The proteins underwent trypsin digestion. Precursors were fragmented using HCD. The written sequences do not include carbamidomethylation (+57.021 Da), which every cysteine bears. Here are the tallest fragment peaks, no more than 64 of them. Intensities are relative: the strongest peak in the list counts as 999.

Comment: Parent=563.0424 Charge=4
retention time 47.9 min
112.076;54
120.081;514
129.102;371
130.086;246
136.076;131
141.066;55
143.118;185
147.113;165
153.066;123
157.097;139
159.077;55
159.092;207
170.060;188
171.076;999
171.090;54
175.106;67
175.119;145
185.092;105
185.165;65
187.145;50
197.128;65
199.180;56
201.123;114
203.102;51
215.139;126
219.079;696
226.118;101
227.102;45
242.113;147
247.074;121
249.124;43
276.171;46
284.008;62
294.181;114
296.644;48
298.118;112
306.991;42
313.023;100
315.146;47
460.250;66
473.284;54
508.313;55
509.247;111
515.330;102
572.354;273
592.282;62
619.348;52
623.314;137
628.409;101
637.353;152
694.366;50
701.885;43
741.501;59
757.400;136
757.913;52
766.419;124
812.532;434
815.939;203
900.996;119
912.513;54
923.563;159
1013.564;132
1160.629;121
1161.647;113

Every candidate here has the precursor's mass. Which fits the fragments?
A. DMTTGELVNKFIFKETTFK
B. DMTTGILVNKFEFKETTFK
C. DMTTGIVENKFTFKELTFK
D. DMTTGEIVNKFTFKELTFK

C, sequence DMTTGIVENKFTFKELTFK. Match counts for b and y ions: 7 for A, 5 for B, 12 for C and 10 for D.

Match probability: 99%
Fragment matches: imm F 120.081; y(1)-H2O 129.102; y(1)-NH3 130.086; y(1) 147.113; a(2) 219.079; b(2) 247.074; y(2)-H2O 276.171; y(2) 294.181; y(4) 508.313; y(5)-H2O 619.348; y(5) 637.353; y(11)²⁺ 701.885; y(12)-H2O²⁺ 757.400; y(12)²⁺ 766.419; y(13)²⁺ 815.939; y(15)²⁺ 900.996; y(7) 912.513; y(8) 1013.564; y(9) 1160.629